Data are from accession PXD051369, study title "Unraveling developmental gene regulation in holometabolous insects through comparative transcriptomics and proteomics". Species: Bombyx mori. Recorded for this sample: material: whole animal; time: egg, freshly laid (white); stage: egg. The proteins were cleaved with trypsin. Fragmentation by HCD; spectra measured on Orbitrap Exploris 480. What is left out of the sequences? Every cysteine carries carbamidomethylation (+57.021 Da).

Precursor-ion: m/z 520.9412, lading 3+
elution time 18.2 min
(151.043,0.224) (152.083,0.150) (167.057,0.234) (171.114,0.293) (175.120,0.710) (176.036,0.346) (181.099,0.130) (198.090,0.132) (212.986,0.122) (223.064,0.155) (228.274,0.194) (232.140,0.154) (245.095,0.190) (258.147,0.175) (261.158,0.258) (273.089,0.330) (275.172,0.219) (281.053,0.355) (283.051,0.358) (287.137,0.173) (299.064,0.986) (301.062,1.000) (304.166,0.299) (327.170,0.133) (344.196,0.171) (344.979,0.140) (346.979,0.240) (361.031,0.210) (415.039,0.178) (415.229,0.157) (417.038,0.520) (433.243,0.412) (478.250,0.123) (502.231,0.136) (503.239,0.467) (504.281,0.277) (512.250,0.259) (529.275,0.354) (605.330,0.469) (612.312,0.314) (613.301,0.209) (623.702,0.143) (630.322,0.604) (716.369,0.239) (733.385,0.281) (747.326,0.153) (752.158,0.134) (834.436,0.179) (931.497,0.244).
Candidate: KGSAANTPTQTASAQK
Conf.: very high
Mods: none; Share of listed intensity explained: 35%; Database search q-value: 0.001; Neutral mass: 1559.802 Da
Interpreted peaks: 258.15 y_2-NH3, 275.17 y_2, 287.14 ANT internal, 327.17 b_4-NH3, 344.20 b_4, 415.23 b_5, 433.24 y_4, 504.28 y_5, 512.25 b_6-NH3, 529.28 b_6, 605.33 y_6, 612.31 b_7-H2O, 613.30 b_7-NH3, 630.32 b_7, 716.37 y_7-NH3, 733.39 y_7, 834.44 y_8, 931.50 y_9